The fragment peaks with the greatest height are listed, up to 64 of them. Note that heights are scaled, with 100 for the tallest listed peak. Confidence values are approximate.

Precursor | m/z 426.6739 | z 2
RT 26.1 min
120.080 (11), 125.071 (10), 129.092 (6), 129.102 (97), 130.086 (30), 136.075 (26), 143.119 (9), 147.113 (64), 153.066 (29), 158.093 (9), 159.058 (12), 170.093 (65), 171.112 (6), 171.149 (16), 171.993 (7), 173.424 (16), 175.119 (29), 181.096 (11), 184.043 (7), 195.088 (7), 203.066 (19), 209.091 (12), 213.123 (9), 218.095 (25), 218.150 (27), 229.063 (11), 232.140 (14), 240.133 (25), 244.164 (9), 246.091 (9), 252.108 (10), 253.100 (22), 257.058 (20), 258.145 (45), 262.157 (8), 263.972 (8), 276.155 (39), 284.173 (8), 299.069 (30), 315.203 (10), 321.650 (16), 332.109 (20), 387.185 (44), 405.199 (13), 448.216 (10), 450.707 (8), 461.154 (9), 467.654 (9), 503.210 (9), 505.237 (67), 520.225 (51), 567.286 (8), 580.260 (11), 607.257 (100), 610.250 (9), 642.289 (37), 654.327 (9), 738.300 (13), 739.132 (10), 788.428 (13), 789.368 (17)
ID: NMSDEEK
Match confidence: 99%
Modified residues: none | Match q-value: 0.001 | Protein match: Tetratricopeptide repeat protein 1 (TTC1, Q99614) | Residues: 103-109 | Taxon: Homo sapiens | Order taken from the database: none
Assigned peaks:
y1-H2O: 129.102
y1-NH3: 130.086
y1: 147.113
a2: 218.095
b2-NH3: 229.063
b2: 246.091
y2-H2O: 258.145
y2: 276.155
SDE internal: 332.109
y3-H2O: 387.185
y3: 405.199
SDEE internal: 461.154
y4: 520.225
y5: 607.257
y6: 738.300

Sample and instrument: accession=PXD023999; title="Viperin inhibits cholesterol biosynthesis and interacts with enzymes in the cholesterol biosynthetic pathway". This sample is of Homo sapiens origin. Sample details: strain: HEK293T; material: cells; genotype: 3x-FLAG empty vector; treatment: anti-FLAG pull-down; extract: anti-FLAG immunoprecipitation. Enzyme used for proteolysis: trypsin. How were the spectra acquired? On Orbitrap Fusion, using HCD.